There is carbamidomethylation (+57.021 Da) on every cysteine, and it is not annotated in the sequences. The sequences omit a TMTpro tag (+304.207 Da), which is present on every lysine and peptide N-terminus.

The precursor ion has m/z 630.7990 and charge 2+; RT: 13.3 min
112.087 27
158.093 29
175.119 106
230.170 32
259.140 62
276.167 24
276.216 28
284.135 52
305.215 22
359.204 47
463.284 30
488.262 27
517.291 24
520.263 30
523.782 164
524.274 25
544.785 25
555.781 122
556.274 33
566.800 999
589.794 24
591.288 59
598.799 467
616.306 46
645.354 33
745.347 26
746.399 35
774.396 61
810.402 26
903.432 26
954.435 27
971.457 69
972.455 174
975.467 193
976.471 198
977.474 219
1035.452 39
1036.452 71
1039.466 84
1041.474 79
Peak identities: 175.119 -> y1 | 276.167 -> y2 | 158.093 -> y1-17 | 259.140 -> y2-17 | 359.204 -> y3-64 | 616.306 -> y5-64 | 745.347 -> y6-64 | 517.291 -> b2-64 | 645.354 -> b3-64 | 774.396 -> b4-64 | 598.799 -> p-64^2 | 112.087 -> immonium R-17 | 305.215 -> whole tag
Possible sequences:
1. M(ox)EQEM(ox)TR - fairly confident, 90%
Mods: oxidation on M1 and oxidation on M5
Matched intensity: 25%
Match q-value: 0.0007
Observed mass: 1259.583 Da
Residues the ladder does not order: M1-M5

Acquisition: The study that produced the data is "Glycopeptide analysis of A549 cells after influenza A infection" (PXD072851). Sample details: organism: Homo sapiens; influenza A virus; strain: A549; material: cells; fraction: F14. The protein sample was treated with trypsin for digestion. Ion dissociation was performed by HCD.